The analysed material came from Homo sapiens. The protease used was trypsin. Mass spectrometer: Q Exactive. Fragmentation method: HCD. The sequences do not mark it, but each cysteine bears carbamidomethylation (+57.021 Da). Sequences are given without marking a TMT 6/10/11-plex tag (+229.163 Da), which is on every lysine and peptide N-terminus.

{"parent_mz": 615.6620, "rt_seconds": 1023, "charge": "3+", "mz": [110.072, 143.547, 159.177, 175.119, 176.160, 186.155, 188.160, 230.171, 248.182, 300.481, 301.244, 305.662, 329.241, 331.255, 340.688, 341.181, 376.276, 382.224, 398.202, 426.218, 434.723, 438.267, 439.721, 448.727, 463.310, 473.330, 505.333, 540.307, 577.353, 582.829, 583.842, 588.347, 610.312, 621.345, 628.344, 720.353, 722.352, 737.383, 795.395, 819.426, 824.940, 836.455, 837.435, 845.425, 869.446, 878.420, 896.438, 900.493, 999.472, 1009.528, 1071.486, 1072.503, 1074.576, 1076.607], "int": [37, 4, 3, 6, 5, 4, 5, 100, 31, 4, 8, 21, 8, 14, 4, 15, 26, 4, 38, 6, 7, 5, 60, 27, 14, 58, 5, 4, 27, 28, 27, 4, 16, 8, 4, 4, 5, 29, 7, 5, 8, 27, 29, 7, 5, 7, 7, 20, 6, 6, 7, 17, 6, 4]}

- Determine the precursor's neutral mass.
  Take the m/z, subtract 1.00728, multiply what remains by 3, and you get 1843.964 Da.

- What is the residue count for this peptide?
  Peptide length = 13 residues.

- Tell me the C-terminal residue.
  K (lysine).

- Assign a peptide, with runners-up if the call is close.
  - AHGDANTIVCNSK, 0.99

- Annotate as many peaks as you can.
  110.07 = immonium H, 230.17 = intact tag, 305.66 = b4++, 341.18 = b5++, 376.28 = y1, 398.20 = b6++, 438.27 = b2, 439.72 = b7-H2O++, 448.73 = b7++, 463.31 = y2, 577.35 = y3, 610.31 = b4, 720.35 = y4-NH3, 737.38 = y4, 795.40 = b6, 819.43 = y5-NH3, 836.46 = y5, 896.44 = b7, 1009.53 = b8

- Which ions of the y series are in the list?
  y1, y2, y3, y4 and y5.

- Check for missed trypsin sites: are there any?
  None present.

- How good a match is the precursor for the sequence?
  Error in ppm: +1.4 (calculated m/z 615.6612).